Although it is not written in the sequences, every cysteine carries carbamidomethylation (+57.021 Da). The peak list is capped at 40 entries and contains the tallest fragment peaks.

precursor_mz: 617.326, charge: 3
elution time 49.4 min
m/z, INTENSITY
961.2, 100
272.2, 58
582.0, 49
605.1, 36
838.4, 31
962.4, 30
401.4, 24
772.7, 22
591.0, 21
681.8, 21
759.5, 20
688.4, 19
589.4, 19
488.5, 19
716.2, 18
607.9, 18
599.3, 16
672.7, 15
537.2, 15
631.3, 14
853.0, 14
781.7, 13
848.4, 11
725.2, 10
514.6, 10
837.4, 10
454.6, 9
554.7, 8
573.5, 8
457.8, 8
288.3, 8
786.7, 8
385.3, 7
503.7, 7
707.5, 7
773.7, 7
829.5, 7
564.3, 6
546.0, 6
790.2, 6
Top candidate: ISMIQDRAFGDLTNLR (0.50); or none of these (0.50)
Fragment assignments:
288.3,y2
385.3,y3-17
503.7,y9(2+)
582.0,y10(2+)
599.3,y5-17
688.4,b6
725.2,b13(2+)
781.7,b14(2+)
829.5,b15-18(2+)
838.4,b15(2+)

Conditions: The origin of the sample is Homo sapiens. Sample details: run type: fraction series; strain: OECM-1 and SCC4 cell lysate (mixed); material: antigens immunoprecipitated with salivary IgA; treatment: pull-down with pooled salivary IgA (peptide M beads); extract: SDS-PAGE in-gel tryptic digest; fraction: gel slice 05. Peptides were generated by digestion with trypsin. Recorded with CID fragmentation (instrument: LTQ Orbitrap XL). Fragments were measured at unit resolution, so match them within 0.5 m/z.